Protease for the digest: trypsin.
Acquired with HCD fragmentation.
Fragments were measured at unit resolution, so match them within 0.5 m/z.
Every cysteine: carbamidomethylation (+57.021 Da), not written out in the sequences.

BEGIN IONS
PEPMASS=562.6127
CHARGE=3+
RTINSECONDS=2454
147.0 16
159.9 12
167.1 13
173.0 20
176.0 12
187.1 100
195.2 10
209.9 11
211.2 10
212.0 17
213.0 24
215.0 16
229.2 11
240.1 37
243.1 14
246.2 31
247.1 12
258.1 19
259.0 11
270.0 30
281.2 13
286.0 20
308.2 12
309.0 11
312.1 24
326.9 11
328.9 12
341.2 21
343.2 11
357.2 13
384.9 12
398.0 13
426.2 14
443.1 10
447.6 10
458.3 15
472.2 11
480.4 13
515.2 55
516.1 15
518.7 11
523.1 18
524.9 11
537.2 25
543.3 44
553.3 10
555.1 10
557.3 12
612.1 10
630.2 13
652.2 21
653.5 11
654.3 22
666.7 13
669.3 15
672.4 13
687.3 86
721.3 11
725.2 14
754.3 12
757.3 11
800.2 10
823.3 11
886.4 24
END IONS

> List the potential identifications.
DVEKVEGELGDGPDVK
How sure: 99%

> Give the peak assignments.
147.0	y1
246.2	y2
458.3	y4
515.2	y5
630.2	y6
687.3	y7
215.0	b2
472.2	b4
757.3	b7
886.4	b8
343.2	y3-18
669.3	y7-18
187.1	a2
543.3	a5
516.1	y5 iso1

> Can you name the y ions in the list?
y1, y2, y4, y5, y6 and y7.

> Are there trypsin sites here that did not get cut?
1 found, after K4.

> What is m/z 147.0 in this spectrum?
The peak at m/z 147.0 comes from y1, that is, the last residue (K), charge 1+.